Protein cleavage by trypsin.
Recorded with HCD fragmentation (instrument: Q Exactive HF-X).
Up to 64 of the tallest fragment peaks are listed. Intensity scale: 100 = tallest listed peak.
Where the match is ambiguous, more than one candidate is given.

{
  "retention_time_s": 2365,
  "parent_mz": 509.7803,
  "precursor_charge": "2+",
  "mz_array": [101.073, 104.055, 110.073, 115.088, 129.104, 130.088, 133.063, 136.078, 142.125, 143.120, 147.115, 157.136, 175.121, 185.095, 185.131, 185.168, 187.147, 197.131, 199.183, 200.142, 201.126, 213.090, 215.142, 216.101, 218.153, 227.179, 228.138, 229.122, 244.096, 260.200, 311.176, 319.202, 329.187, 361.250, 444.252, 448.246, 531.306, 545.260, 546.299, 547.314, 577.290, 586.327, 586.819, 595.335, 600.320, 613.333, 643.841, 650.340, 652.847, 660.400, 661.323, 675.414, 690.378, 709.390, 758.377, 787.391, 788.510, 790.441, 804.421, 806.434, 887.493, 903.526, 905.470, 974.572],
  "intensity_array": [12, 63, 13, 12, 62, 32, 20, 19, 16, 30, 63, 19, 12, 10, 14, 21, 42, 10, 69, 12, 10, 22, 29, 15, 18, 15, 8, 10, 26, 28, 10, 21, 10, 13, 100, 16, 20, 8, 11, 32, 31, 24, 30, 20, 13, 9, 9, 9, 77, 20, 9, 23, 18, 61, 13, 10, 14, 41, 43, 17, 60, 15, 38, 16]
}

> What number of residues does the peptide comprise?
Peptide length = 9 residues.

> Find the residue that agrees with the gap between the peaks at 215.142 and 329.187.
The observed gap, 114.045, agrees with the residue mass of asparagine (N), 114.043.

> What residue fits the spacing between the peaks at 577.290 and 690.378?
They sit 113.088 apart, and that matches leucine or isoleucine (L/I) (residue mass 113.084).

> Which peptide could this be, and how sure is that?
{"ITNLSDDLK": 0.99}

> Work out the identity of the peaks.
147.12 y1 | 129.10 y1-H2O | 804.42 y7 | 187.15 a2 | 905.47 y8 | 130.09 y1-NH3 | 577.29 y5 | 215.14 b2 | 260.20 y2 | 690.38 y6 | 311.18 b3-H2O | 787.39 y7-NH3 | 197.13 b2-H2O | 329.19 b3